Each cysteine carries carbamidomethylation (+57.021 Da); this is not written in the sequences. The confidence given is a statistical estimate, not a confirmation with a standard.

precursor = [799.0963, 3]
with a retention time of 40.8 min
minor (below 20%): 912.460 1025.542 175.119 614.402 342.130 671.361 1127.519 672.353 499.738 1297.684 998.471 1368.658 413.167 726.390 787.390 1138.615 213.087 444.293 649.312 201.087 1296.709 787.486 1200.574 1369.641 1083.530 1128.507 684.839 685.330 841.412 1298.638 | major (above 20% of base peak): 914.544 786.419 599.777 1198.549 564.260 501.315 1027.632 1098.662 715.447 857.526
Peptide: DPFRGVNPDEAVALGAATLGGVLR - very high, 99%
Mods: none
Calculated mass: 2394.2656 Da
Bonds covered: 14 of 23
Measured neutral mass: 2394.267 Da
Matched peaks: 175.119 -> y1+ | 444.293 -> y4+ | 501.315 -> y5+ | 614.402 -> y6+ | 715.447 -> y7+ | 857.526 -> y9+ | 914.544 -> y10+ | 1027.632 -> y11+ | 1098.662 -> y12+ | 213.087 -> b2+ | 672.353 -> b6+ | 998.471 -> b9+ | 499.738 -> b9++ | 1127.519 -> b10+ | 564.260 -> b10++ | 1198.549 -> b11+ | 599.777 -> b11++ | 649.312 -> b12++ | 1368.658 -> b13+ | 684.839 -> b13++ | 201.087 -> internal-EA | 342.130 -> internal-PDE | 413.167 -> internal-PDEA | 671.361 -> internal-PFRGVN

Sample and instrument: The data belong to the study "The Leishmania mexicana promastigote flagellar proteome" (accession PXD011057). Organism(s): Leishmania mexicana MHOM/GT/2001/U1103. Sample conditions: run type: fraction series; time: promastigote stage; material: deflagellated cell bodies; extract: detergent-soluble (1% octylglucoside supernatant); fraction: gel slice 3. The proteins had been digested by trypsin. Note that the instrument was Q Exactive.